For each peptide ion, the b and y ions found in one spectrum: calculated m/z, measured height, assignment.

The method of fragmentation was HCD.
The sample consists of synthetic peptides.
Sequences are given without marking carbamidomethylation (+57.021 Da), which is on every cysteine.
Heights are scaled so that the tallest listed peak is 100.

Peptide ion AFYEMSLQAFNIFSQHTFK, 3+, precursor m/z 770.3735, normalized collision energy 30
147.113	17	y1
219.113	95	b2
294.181	19	y2
382.176	25	b3
395.229	34	y3
447.727	4	y7 2+
511.219	14	b4
532.288	33	y4
634.825	7	y10 2+
660.346	16	y5
670.343	12	y11 2+
734.373	18	y12 2+
747.378	67	y6
790.915	21	y13 2+
834.431	41	y14 2+
894.447	100	y7
899.951	45	y15 2+
964.472	20	y16 2+
1007.531	35	y8
1046.004	22	y17 2+
1121.574	65	y9
1268.642	58	y10
1339.679	62	y11
1467.738	21	y12

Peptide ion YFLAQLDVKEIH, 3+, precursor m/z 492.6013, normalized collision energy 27
156.077	25	y1
269.161	7	y2
311.139	28	b2
313.187	21	y5 2+
370.701	2	y6 2+
398.203	3	y3
424.223	3	b3
427.243	4	y7 2+
491.272	17	y8 2+
526.298	6	y4
526.790	51	y9 2+
583.332	100	y10 2+
625.367	6	y5
656.867	32	y11 2+
740.394	17	y6
853.478	14	y7
981.536	5	y8
1052.573	7	y9

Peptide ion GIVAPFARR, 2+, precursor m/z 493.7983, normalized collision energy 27
171.113	43	b2
175.119	42	y1
270.181	90	b3
323.693	60	y5 2+
331.220	2	y2
341.218	18	b4
359.211	53	y6 2+
402.257	3	y3
408.746	62	y7 2+
465.288	6	y8 2+
549.326	5	y4
585.340	2	b6
646.378	100	y5
717.415	36	y6
812.478	23	b8
816.484	16	y7

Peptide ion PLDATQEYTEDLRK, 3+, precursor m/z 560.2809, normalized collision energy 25
147.113	3	y1
208.653	3	y3 2+
211.144	24	b2
266.166	2	y4 2+
303.214	1	y2
326.171	10	b3
330.687	2	y5 2+
381.211	8	y6 2+
397.208	6	b4
416.298	5	y3
462.743	12	y7 2+
498.256	7	b5
527.264	6	y8 2+
531.325	8	y4
591.293	8	y9 2+
626.314	7	b6
641.817	10	y10 2+
660.367	13	y5
677.336	16	y11 2+
734.849	100	y12 2+
755.357	18	b7
761.415	20	y6
766.865	2	b13 2+
791.391	43	y13 2+
918.420	2	b8
924.479	8	y7
1053.521	4	y8

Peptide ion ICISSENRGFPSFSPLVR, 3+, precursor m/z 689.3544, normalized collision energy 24
175.119	1	y1
242.666	1	y4 2+
274.122	42	b2
286.182	1	y5 2+
387.206	8	b3
451.758	19	y8 2+
474.238	2	b4
480.732	1	b8 2+
484.324	3	y4
509.243	1	b9 2+
525.293	1	y9 2+
561.270	1	b5
571.356	3	y5
582.777	7	b10 2+
631.303	1	b11 2+
674.819	1	b12 2+
688.875	6	y12 2+
690.313	1	b6
718.425	3	y6
753.397	4	y13 2+
791.870	1	b14 2+
796.913	13	y14 2+
805.457	3	y7
840.429	73	y15 2+
896.971	100	y16 2+
902.509	18	y8
946.472	1	b17 2+
960.457	1	b8
976.986	20	y17 2+
1017.478	1	b9
1106.599	1	y10
1164.547	8	b10

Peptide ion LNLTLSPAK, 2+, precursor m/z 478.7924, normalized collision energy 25
147.113	4	y1
218.150	1	y2
228.134	100	b2
308.687	1	y6 2+
315.203	22	y3
341.218	16	b3
365.229	4	y7 2+
402.235	28	y4
422.250	2	y8 2+
442.266	6	b4
515.319	54	y5
555.350	1	b5
616.366	79	y6
642.382	1	b6
729.451	99	y7
739.435	1	b7
810.472	1	b8
843.493	33	y8

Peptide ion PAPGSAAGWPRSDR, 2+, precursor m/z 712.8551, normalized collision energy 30
169.097	6	b2
175.119	35	y1
290.146	1	y2
323.171	1	b4
377.178	2	y3
410.203	2	b5
481.241	1	b6
508.257	1	y9 2+
551.773	1	y10 2+
552.278	2	b7
580.284	1	y11 2+
609.299	2	b8
625.799	1	b13 2+
628.810	100	y12 2+
630.332	2	y5
664.329	15	y13 2+
795.378	2	b9
816.411	1	y6
873.433	3	y7
944.470	2	y8
1015.507	1	y9
1048.532	1	b11
1250.591	23	b13
1256.613	2	y12

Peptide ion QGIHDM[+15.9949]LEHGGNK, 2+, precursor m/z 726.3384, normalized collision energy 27
186.087	30	b2
261.156	23	y2
299.171	29	b3
375.199	81	y4
512.258	88	y5
577.256	100	y10 2+
633.798	36	y11 2+
641.300	43	y6
653.286	72	b12 2+
662.309	59	y12 2+
754.384	39	y7
901.420	49	y8
1016.447	69	y9
1153.505	53	y10

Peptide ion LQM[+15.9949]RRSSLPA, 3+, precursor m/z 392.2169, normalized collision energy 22
187.108	15	y2
242.150	1	b2
438.229	3	b7 2+
467.250	1	y8 2+
494.771	100	b8 2+
531.280	1	y9 2+

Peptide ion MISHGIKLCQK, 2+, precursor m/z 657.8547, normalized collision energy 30
147.113	12	y1
245.132	12	b2
332.164	3	b3
435.202	18	y3
469.223	9	b4
492.276	55	y8 2+
526.244	14	b5
535.792	100	y9 2+
548.286	17	y4
584.802	6	b10 2+
592.334	21	y10 2+
676.381	24	y5
767.423	5	b7
789.465	16	y6
846.487	64	y7
880.507	9	b8
983.545	14	y8
1040.538	9	b9
1070.578	38	y9
1168.597	5	b10

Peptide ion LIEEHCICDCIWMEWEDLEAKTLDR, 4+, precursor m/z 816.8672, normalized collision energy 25
175.119	5	y1
227.175	9	b2
473.272	2	y8 2+
504.278	5	y4
528.236	3	b8 2+
585.750	3	b9 2+
595.307	5	y10 2+
607.954	13	y14 3+
632.373	4	y5
645.649	5	y15 3+
665.765	19	b10 2+
688.346	31	y11 2+
703.410	5	y6
722.307	6	b11 2+
752.868	42	y12 2+
782.350	3	b6
815.347	11	b12 2+
818.388	83	y13 2+
895.434	8	b7
911.427	100	y14 2+
967.969	14	y15 2+
1013.431	11	y23 3+
1047.985	4	y16 2+
1105.498	6	y17 2+
1170.492	4	b9
1185.514	5	y18 2+
1330.522	14	b10
1443.607	14	b11

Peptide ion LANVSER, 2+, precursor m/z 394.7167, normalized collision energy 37
175.119	100	y1
185.128	27	b2
299.171	2	b3
304.162	8	y2
391.194	33	y3
490.262	21	y4
604.305	68	y5
675.342	56	y6

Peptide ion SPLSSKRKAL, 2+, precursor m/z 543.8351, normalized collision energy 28
185.092	33	b2
298.176	20	b3
442.769	18	b8 2+
451.793	28	y8 2+
478.288	32	b9 2+
500.319	60	y9 2+
702.462	20	y6
789.494	100	y7
902.578	40	y8

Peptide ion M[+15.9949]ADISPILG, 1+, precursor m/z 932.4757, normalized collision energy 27
189.123	4	y2
219.080	22	b2
302.207	2	y3
334.107	38	b3
399.260	100	y4
447.191	32	b4
486.292	40	y5
534.223	66	b5
599.376	2	y6
631.276	13	b6
714.403	1	y7
744.360	31	b7
857.444	23	b8